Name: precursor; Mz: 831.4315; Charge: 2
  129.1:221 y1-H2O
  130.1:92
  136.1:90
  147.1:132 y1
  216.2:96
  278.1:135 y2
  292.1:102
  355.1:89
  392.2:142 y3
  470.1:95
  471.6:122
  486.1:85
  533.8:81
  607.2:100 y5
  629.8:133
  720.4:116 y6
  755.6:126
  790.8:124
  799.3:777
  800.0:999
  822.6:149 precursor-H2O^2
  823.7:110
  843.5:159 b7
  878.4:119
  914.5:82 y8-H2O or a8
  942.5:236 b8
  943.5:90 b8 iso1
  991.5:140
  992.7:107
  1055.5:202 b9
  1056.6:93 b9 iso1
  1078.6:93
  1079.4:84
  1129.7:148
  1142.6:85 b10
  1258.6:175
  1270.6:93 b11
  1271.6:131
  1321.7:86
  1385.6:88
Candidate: (+42.01)-MM(+15.99)GRPVLVLSQNMK
Confidence in the match: 0.80
Other candidates: (+42.01)-M(+15.99)MGRPVLVLSQNMK (0.15)
Too few site-determining ions to place the modification firmly.
Measured neutral mass: 1660.848 Da

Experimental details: In terms of species, the sample is from Xenopus laevis. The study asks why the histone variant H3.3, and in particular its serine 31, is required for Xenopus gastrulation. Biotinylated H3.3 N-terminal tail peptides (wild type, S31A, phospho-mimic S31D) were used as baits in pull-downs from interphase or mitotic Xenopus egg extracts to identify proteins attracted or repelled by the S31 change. Conditions of this sample: material: egg extract; extract: biotinylated H3.3 N-terminal tail peptide pull-down, streptavidin beads. The digestion used trypsin. Note that the data were acquired on Orbitrap Fusion with HCD fragmentation. Fragments were measured at unit resolution, so match them within 0.5 m/z.